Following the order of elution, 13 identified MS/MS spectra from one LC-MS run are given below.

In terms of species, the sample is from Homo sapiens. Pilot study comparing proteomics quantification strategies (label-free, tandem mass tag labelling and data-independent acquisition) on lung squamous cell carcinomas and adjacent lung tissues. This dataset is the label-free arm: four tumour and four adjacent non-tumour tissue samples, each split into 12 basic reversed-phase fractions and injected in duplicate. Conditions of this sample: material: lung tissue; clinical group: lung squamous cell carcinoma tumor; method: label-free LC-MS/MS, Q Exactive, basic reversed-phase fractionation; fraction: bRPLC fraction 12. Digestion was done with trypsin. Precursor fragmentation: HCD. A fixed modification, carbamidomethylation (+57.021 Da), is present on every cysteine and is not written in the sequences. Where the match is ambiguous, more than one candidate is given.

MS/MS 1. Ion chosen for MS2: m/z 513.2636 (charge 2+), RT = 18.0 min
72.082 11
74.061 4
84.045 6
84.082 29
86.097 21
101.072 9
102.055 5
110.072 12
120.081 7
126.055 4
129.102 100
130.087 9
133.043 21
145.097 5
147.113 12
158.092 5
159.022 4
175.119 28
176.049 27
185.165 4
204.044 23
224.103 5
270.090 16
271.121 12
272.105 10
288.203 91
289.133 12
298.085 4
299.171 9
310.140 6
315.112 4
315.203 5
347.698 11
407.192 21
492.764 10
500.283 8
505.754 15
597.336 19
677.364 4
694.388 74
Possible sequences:
  [Carbamyl]-CKPPPDIR: very high, 99%
Ion assignments: 84.082 [imm. K-NH3], 86.097 [imm. L/I], 133.043 [imm. C(cam)], 158.092 [y1-NH3], 175.119 [y1], 176.049 [a1], 204.044 [b1], 288.203 [y2], 299.171 [y5++], 310.140 [internal-PPD], 315.112 [b2-NH3], 347.698 [y6++], 407.192 [internal-PPPD], 500.283 [y4], 597.336 [y5], 677.364 [y6-NH3], 694.388 [y6]

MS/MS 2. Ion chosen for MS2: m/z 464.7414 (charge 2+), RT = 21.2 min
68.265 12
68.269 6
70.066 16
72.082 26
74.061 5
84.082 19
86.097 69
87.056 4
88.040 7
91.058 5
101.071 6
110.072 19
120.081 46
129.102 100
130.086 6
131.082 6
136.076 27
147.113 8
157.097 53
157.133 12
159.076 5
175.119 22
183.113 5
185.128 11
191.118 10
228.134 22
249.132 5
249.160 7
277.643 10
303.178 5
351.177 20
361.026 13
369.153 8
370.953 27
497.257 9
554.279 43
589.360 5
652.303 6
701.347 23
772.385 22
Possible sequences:
  [Carbamyl]-IAFGGHQR: very high, 99%
Ion assignments: 86.097 [imm. L/I], 101.071 [imm. Q], 110.072 [imm. H], 120.081 [imm. F], 129.102 [a1], 157.097 [b1], 175.119 [y1], 228.134 [b2], 249.132 [y4++], 277.643 [y5++], 303.178 [y2], 351.177 [y6++], 497.257 [y4], 554.279 [y5], 701.347 [y6], 772.385 [y7]

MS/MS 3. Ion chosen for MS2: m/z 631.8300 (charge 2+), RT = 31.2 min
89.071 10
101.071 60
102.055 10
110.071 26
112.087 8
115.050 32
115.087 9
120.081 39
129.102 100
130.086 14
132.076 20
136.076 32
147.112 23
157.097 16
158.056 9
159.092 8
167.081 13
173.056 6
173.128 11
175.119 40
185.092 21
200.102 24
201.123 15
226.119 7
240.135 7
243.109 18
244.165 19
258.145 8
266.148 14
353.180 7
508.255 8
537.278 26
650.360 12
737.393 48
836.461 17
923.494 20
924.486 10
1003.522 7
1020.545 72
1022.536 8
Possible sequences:
  [Carbamyl]-AQPSVSLGAAYR: very high, 99%
Ion assignments: 101.071 [imm. Q], 112.087 [imm. R-NH3], 115.050 [b1], 136.076 [imm. Y], 175.119 [y1], 200.102 [internal-GAA], 240.135 [internal-SLG-H2O], 243.109 [b2], 258.145 [internal-SLG], 508.255 [b5-H2O], 537.278 [y5], 650.360 [y6], 737.393 [y7], 836.461 [y8], 923.494 [y9], 1003.522 [y10-NH3], 1020.545 [y10]

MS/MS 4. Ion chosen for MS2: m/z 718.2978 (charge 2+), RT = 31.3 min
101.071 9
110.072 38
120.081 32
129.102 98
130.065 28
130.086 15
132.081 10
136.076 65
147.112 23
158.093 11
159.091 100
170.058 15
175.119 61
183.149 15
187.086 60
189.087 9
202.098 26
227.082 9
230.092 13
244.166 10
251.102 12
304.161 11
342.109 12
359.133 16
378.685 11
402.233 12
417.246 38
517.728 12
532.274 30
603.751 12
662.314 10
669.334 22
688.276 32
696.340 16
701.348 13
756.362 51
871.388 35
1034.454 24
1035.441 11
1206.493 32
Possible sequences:
  [Carbamyl]-WGDYDSHDIER: very high, 99%
Ion assignments: 110.072 [imm. H], 136.076 [imm. Y], 158.093 [y1-NH3], 159.091 [imm. W], 175.119 [y1], 202.098 [a1], 230.092 [b1], 304.161 [y2], 378.685 [y6++], 417.246 [y3], 517.728 [y8++], 532.274 [y4], 603.751 [y10++], 669.334 [y5], 756.362 [y6], 871.388 [y7], 1034.454 [y8], 1206.493 [y10]

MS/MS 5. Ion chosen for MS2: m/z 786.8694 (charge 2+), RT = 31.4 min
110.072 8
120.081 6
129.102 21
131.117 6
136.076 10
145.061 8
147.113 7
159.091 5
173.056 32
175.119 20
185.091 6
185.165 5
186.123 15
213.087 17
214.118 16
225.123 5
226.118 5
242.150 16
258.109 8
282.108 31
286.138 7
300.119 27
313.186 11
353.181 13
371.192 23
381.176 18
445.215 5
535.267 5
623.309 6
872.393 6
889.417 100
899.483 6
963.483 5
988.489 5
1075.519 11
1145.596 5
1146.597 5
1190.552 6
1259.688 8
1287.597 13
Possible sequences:
  [Carbamyl]-ELPDSVPQECTVR: very high, 99%
Ion assignments: 145.061 [a1], 173.056 [b1], 175.119 [y1], 185.091 [internal-PD-CO], 213.087 [internal-PD], 226.118 [internal-PQ], 258.109 [internal-QE], 282.108 [internal-PDS-H2O], 286.138 [b2], 300.119 [internal-PDS], 445.215 [y7++], 535.267 [y4], 872.393 [y7-NH3], 889.417 [y7], 988.489 [y8], 1075.519 [y9], 1190.552 [y10], 1287.597 [y11]

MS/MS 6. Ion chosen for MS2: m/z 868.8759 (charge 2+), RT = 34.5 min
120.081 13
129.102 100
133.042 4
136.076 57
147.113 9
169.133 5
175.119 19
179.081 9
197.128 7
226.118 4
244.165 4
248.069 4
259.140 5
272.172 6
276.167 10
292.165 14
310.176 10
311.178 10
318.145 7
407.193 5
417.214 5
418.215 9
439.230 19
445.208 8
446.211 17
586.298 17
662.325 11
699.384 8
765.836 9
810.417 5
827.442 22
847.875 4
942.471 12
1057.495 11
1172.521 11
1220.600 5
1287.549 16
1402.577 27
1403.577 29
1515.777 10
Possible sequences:
  [Carbamyl]-YKDDDDDQLFYTR: very high, 99%
Ion assignments: 120.081 [imm. F], 136.076 [imm. Y], 175.119 [y1], 179.081 [a1], 259.140 [y2-NH3], 276.167 [y2], 318.145 [b2-NH3], 439.230 [y3], 586.298 [y4], 699.384 [y5], 765.836 [y12++], 810.417 [y6-NH3], 827.442 [y6], 942.471 [y7], 1057.495 [y8], 1172.521 [y9], 1287.549 [y10], 1402.577 [y11], 1403.577 [y11 iso1]

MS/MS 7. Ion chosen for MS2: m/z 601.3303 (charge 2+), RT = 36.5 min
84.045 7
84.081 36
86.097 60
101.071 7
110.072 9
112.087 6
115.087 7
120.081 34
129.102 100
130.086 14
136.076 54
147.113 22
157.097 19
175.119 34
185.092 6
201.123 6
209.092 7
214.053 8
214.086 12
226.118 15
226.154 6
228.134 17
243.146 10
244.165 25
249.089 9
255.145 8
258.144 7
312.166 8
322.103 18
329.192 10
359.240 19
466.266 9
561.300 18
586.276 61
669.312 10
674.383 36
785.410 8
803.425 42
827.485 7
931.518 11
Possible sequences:
  [Carbamyl]-INKELSDLAR: very high, 99%
Ion assignments: 84.045 [imm. E-H2O], 84.081 [imm. K-NH3], 86.097 [imm. L/I], 112.087 [imm. R-NH3], 129.102 [a1], 157.097 [b1], 175.119 [y1], 201.123 [internal-LS], 243.146 [a2], 258.144 [internal-KE], 359.240 [y3], 466.266 [y8++], 561.300 [y5], 674.383 [y6], 785.410 [y7-H2O], 803.425 [y7], 931.518 [y8]

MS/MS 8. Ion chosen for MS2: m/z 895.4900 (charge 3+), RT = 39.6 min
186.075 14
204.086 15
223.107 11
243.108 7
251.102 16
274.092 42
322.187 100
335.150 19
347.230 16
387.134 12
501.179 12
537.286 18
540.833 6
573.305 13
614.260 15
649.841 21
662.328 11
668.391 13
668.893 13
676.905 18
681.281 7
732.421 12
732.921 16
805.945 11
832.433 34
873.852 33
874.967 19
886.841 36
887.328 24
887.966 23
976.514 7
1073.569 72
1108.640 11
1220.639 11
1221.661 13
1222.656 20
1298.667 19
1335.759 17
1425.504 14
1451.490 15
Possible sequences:
  KLSQERPGVLLNQFPCENLLTVK picked at isotope +1: high, 90%
Ion assignments: 347.230 [y3], 387.134 [internal-PCE], 501.179 [internal-PCEN], 537.286 [y9++], 614.260 [internal-PCENL], 668.391 [b12++], 668.893 [b12++ iso1], 732.421 [b13++], 732.921 [b13++ iso1], 805.945 [b14++], 976.514 [y8], 1073.569 [y9], 1108.640 [b10], 1220.639 [y10], 1221.661 [y21++], 1335.759 [b12]

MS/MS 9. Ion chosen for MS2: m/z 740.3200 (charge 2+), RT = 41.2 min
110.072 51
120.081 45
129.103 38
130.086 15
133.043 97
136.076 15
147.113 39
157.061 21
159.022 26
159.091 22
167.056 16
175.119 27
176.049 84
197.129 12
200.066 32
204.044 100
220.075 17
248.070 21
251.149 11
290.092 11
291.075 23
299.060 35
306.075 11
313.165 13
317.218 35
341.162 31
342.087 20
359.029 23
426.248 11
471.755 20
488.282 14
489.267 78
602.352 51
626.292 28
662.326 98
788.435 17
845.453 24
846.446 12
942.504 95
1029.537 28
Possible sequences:
  [Carbamyl]-CSCSPGWIGDGIK: very high, 99%
Ion assignments: 129.103 [y1-H2O], 130.086 [y1-NH3], 133.043 [imm. C(cam)], 147.113 [y1], 159.091 [imm. W], 176.049 [a1], 204.044 [b1], 220.075 [internal-SC-CO], 248.070 [internal-SC], 291.075 [b2], 317.218 [y3], 341.162 [internal-PGW], 471.755 [y9++], 489.267 [y5], 602.352 [y6], 626.292 [internal-PGWIGD], 788.435 [y7], 845.453 [y8], 942.504 [y9], 1029.537 [y10]

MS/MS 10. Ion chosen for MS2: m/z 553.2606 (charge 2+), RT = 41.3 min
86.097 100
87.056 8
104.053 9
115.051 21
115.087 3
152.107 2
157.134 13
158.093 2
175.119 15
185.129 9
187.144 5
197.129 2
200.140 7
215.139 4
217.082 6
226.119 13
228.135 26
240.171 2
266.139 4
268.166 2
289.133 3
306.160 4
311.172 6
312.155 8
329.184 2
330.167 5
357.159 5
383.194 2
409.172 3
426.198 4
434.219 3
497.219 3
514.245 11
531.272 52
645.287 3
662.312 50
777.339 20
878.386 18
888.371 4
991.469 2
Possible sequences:
  [Carbamyl]-ALTDMPQMR: very high, 99%
Ion assignments: 86.097 [imm. L/I], 87.056 [a1], 104.053 [imm. M], 115.051 [b1], 158.093 [y1-NH3], 175.119 [y1], 187.144 [internal-LT-CO], 197.129 [internal-LT-H2O], 200.140 [a2], 215.139 [internal-LT], 217.082 [internal-TD], 226.119 [internal-PQ], 228.135 [b2], 266.139 [y4++], 289.133 [y2-NH3], 306.160 [y2], 311.172 [b3-H2O], 312.155 [internal-LTD-H2O], 329.184 [b3], 330.167 [internal-LTD], 357.159 [internal-MPQ], 426.198 [b4-H2O], 434.219 [y3], 514.245 [y4-NH3], 531.272 [y4], 645.287 [y5-NH3], 662.312 [y5], 777.339 [y6], 878.386 [y7], 991.469 [y8]

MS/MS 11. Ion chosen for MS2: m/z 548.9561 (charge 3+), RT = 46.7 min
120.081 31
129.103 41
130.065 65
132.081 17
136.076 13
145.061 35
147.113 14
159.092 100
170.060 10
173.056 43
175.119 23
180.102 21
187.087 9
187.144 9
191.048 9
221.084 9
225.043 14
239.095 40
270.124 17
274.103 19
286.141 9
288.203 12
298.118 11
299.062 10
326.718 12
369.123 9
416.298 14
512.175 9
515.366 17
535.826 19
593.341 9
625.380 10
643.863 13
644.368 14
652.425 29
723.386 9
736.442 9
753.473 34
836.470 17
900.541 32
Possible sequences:
  [Carbamyl]-EWTDGLFTHVLRK: very high, 99%
Ion assignments: 120.081 [imm. F], 129.103 [y1-H2O], 145.061 [a1], 147.113 [y1], 159.092 [imm. W], 173.056 [b1], 274.103 [internal-TDG], 286.141 [internal-DGL], 326.718 [y5++], 416.298 [y3], 515.366 [y4], 535.826 [y9++], 593.341 [y10++], 643.863 [y11++], 644.368 [y11++ iso1], 652.425 [y5], 736.442 [y6-NH3], 753.473 [y6], 900.541 [y7]

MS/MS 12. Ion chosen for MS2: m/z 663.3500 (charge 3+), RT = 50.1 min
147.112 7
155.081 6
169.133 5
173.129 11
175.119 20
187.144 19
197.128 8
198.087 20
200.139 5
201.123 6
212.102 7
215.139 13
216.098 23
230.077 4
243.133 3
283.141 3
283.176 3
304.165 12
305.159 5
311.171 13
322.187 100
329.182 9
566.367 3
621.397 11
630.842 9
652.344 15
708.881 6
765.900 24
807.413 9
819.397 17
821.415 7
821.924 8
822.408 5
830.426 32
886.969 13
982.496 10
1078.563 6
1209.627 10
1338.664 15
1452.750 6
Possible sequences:
  [Carbamyl]-ATLENITNLRPVGEDFR: high, 90%
Ion assignments: 169.133 [internal-PV-CO], 175.119 [y1], 187.144 [internal-TL-CO], 197.128 [internal-PV], 198.087 [b2-H2O], 215.139 [internal-TL], 216.098 [b2], 243.133 [internal-LE], 305.159 [y2-NH3], 311.171 [b3-H2O], 322.187 [y2], 329.182 [b3], 652.344 [y11++], 708.881 [y12++], 765.900 [y13++], 819.397 [y7], 821.415 [y14-H2O++], 821.924 [y14-H2O++ iso1], 830.426 [y14++], 886.969 [y15++]

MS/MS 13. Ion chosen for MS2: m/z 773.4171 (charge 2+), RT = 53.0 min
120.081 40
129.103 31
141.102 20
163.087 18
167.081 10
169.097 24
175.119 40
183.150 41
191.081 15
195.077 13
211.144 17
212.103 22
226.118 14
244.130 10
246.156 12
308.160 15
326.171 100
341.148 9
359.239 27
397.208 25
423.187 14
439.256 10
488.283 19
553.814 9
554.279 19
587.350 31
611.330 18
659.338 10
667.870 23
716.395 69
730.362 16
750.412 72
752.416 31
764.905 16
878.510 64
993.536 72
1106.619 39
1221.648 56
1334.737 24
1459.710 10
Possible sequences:
  [Carbamyl]-APLDLDKYVEIAR: very high, 99%
Ion assignments: 175.119 [y1], 183.150 [internal-PL-CO], 211.144 [internal-PL], 212.103 [b2], 244.130 [internal-DK], 246.156 [y2], 326.171 [internal-PLD], 359.239 [y3], 439.256 [internal-PLDL], 488.283 [y4], 553.814 [y9++], 554.279 [internal-PLDLD], 587.350 [y5], 611.330 [y10++], 667.870 [y11++], 716.395 [y12++], 750.412 [y6], 764.905 [precursor-NH3++], 878.510 [y7], 993.536 [y8], 1106.619 [y9], 1221.648 [y10], 1334.737 [y11]